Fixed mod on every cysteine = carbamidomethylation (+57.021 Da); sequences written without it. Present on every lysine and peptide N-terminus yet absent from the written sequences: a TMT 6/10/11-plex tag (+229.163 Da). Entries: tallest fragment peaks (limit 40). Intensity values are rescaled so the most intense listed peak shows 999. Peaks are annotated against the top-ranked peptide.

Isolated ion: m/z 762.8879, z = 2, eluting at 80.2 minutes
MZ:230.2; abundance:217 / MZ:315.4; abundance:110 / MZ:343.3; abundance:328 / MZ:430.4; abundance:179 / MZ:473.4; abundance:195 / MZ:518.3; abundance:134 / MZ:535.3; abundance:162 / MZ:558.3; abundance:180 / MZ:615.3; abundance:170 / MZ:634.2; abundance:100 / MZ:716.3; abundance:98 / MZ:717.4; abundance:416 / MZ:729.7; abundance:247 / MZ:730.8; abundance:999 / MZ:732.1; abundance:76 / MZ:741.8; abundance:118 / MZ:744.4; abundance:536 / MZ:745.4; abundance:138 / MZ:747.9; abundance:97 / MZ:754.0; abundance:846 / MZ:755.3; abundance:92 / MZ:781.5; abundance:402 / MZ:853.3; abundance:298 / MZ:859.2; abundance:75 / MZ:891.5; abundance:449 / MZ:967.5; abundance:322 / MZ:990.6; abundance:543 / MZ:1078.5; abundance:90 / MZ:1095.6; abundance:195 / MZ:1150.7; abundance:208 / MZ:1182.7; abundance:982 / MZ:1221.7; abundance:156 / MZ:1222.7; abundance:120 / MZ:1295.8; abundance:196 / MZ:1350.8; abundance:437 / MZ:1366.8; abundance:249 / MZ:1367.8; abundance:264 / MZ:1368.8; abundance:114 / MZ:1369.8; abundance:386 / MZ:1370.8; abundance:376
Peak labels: y4 = 535.3, y5 = 634.2, y6 = 781.5, y8 = 967.5, y9 = 1095.6, y10 = 1182.7, b1 = 343.3, b2 = 430.4, b3 = 558.3, b4 = 615.3, b5 = 744.4, b6 = 891.5, b7 = 990.6, b8 = 1150.7, b9 = 1221.7, b10 = 1350.8, y4-NH3 = 518.3, y9-NH3 = 1078.5, a1 = 315.4, prec-H2O(2+) = 754.0, b5+i = 745.4, b9+i = 1222.7
Ranked matches:
#1 LSQGEFVCAER (99%)
PTMs: only the fixed ones | Elemental formula: C62[13C]4H106N17[15N]O21S | Calculated monoisotopic mass: 1523.7605 Da | Error: +0.5 ppm | Intensity explained: 60% | Protein: Long chain acyl-CoA synthetase 7 (PAPYR_3530, A0ABQ8UMS4) | Location: 557-567 | Taxon: Paratrimastix pyriformis

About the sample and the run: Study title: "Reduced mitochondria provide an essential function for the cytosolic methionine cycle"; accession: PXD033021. Sample source (organism): Paratrimastix pyriformis. Conditions of this sample: material: cells; tmt channels: differential centrifugation subcellular fractions (LOPIT). Proteolysis: trypsin. Mass spectrometer: Orbitrap Fusion. Fragmentation method: CID. Fragment masses are of low resolution, good to about 0.5 m/z.